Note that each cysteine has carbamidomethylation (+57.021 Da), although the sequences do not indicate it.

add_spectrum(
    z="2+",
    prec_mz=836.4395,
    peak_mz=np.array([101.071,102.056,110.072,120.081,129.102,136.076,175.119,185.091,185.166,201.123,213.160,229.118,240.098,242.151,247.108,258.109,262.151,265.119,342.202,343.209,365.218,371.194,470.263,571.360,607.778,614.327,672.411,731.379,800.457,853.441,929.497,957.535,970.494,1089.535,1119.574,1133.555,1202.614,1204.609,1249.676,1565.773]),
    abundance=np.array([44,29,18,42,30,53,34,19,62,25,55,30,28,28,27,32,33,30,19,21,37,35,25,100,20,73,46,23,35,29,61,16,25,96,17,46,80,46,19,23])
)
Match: VLEQLCEQTPVLSR (99%)
Chemical formula: C71H122N20O24S
Precursor mass error: -1.0 ppm
Source protein: Large ribosomal subunit protein uL5 (Tb09.160.5580, Q38EI9)
Species: Trypanosoma brucei
Residues whose order the peaks leave open: V1-L2, P10-L12
Assignments: 571.360 -> y5, 1089.535 -> y9, 1202.614 -> y10, 185.166 -> a2, 929.497 -> y8, 213.160 -> b2, 672.411 -> y6, 101.071 -> immonium Q, 800.457 -> y7, 371.194 -> LEQ internal, 175.119 -> y1, 262.151 -> y2, 258.109 -> EQ internal, 102.056 -> immonium E, 242.151 -> QL internal, 240.098 -> EQ-H2O internal, 201.123 -> LS internal, 470.263 -> b4, 342.202 -> b3

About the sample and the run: The biological material was derived from Trypanosoma brucei. Digestion protease: trypsin. Measured on Q Exactive. Note that fragments of known charge are reported as if singly charged.